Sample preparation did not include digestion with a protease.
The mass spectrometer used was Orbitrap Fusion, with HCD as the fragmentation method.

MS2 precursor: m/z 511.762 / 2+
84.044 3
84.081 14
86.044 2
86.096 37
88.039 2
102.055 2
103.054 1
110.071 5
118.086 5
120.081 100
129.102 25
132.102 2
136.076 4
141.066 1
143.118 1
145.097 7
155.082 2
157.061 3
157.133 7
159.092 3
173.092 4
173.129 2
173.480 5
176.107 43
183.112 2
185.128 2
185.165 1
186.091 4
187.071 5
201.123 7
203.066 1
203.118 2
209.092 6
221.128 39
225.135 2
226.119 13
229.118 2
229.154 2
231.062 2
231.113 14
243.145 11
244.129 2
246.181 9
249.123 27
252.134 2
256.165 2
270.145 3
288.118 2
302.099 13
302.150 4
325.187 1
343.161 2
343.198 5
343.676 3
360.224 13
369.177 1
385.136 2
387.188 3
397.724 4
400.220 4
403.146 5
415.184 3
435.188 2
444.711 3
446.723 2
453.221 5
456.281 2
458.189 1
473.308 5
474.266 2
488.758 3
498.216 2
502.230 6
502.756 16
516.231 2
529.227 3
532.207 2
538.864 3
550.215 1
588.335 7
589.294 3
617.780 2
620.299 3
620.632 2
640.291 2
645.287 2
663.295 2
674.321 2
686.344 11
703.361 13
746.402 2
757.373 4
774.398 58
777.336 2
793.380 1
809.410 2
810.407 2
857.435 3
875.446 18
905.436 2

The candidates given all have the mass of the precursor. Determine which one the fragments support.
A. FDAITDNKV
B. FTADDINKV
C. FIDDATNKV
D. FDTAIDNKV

B, namely FTADDINKV. How many b and y ions does each candidate match? 8 for A, 15 for B, 8 for C and 10 for D.

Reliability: confident
Annotated peaks: y1 (118.086) | y2 (246.181) | y3 (360.224) | y4 (473.308) | y5 (588.335) | y6 (703.361) | y7 (774.398) | y8 (875.446) | b2 (249.123) | b4 (435.188) | b5 (550.215) | b6 (663.295) | b7 (777.336) | b8 (905.436) | b8++ (453.221) | y2-NH3 (229.154) | y3-NH3 (343.198) | y4-NH3 (456.281) | y7-NH3 (757.373) | y8-H2O (857.435) | b2-H2O (231.113) | b3-H2O (302.150) | b5-H2O (532.207) | b6-H2O (645.287) | b8-NH3++ (444.711) | a2 (221.128) | precursor-H2O++ (502.756) | TA-CO internal (145.097) | TA-H2O internal (155.082) | TA internal (173.092) | AD internal (187.071) | DI-CO internal (201.123) | DD-CO internal (203.066) | DI internal (229.118) | DD internal (231.062) | NK internal (243.145) | TAD internal (288.118) | ADD internal (302.099) | DIN internal (343.161) | TADD internal (403.146) | ADDI internal (415.184) | DDIN internal (458.189) | Imm-K-NH3 (84.081) | Imm-L/I (86.096) | Imm-D (88.039) | Imm-F (120.081)